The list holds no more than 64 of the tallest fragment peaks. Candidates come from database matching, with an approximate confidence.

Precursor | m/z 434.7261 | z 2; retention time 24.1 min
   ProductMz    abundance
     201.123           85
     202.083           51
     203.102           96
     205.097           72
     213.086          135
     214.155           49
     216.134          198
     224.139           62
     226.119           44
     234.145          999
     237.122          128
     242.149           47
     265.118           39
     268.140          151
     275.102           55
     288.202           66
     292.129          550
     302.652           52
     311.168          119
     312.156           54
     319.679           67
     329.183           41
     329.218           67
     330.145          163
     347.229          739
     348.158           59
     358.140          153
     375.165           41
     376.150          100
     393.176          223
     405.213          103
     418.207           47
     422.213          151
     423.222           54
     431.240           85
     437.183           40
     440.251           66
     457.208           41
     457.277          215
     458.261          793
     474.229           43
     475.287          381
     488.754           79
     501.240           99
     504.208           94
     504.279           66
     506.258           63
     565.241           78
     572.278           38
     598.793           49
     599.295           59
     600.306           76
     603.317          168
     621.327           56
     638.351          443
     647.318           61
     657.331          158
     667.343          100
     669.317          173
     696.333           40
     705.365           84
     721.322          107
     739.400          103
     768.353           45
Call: ETYQLSK 99%
PTMs: none
Chemical formula: C38H61N9O14
Monoisotopic mass: 867.4338 Da
Matched intensity: 67%
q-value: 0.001
Source protein: WD repeat and coiled-coil-containing protein (WDCP, Q9H6R7)
Position in protein: 553-559
Neutral mass: 867.438 Da
Order not shown by the fragments: S6-K7
Peaks accounted for: LS internal (201.123) | a2 (203.102) | b2-H2O (213.086) | QL-CO internal (214.155) | y2-H2O (216.134) | y2 (234.145) | TY-CO internal (237.122) | QL internal (242.149) | TY internal (265.118) | YQ internal (292.129) | y5-NH3²⁺ (311.168) | y5²⁺ (319.679) | QLS internal (329.183) | y3-H2O (329.218) | y3 (347.229) | TYQ-H2O internal (375.165) | b3-H2O (376.150) | TYQ internal (393.176) | YQL internal (405.213) | y4-H2O (457.277) | y4-NH3 (458.261) | y4 (475.287) | b4-H2O (504.208) | TYQL internal (506.258) | y5-NH3 (621.327) | y5 (638.351) | y6 (739.400)

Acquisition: Taxon: Homo sapiens. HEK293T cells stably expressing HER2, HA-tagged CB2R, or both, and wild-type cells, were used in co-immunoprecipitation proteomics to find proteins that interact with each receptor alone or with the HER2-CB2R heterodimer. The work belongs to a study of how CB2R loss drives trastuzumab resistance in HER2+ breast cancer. Conditions of this sample: strain: HEK293T; material: cells; genotype: wild type. Cleaved with trypsin. Data were collected with HCD fragmentation on Q Exactive.